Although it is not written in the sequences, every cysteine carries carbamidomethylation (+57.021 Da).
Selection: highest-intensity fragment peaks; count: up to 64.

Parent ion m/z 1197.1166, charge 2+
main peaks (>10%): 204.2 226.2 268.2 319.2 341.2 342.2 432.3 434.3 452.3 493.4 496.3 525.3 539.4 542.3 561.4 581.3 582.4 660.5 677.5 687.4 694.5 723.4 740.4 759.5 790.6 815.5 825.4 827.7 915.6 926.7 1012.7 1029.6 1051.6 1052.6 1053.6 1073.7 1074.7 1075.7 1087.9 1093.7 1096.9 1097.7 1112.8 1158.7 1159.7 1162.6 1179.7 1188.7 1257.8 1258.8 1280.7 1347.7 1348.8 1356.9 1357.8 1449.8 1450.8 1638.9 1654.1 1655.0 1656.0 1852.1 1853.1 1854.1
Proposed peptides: {"NSPQDPTPSLVVENGVVVELDGK": 0.99}
Mods: none
Formula: C103H169N27O38
Theoretical neutral mass: 2392.2122 Da
Bonds covered: 14 of 22
Measured neutral mass: 2392.219 Da
Fragment assignments: y16 = 1654.1, y16+i = 1655.0, y18+i = 1853.1, y21^2 = 1096.9, y18 = 1852.1, y12 = 1257.8, y6 = 660.5, y5 = 561.4, y7 = 759.5, y11 = 1158.7, y12+i = 1258.8, y10 = 1029.6, y13 = 1356.9, y16^2 = 827.7, y9 = 915.6, y4 = 432.3, y18^2 = 926.7, y13+i = 1357.8, b7-NH3 = 723.4, y21-H2O^2 = 1087.9, y10-NH3 = 1012.7, b13-NH3 = 1347.7, y3 = 319.2, b5 = 542.3, b5-NH3 = 525.3, y11+i = 1159.7, b7 = 740.4, y2 = 204.2

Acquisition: The sample: organism: enrichment culture (Acetobacterium wieringae and Comamonas sp.); material: cells; medium: H2/bicarbonate minimal medium; treatment: isoprene; time: 10 days. Cleavage enzyme: trypsin. Acquisition details: instrument Orbitrap Fusion Lumos, fragmentation HCD. Low-resolution MS/MS; allow 0.5 m/z on fragment masses.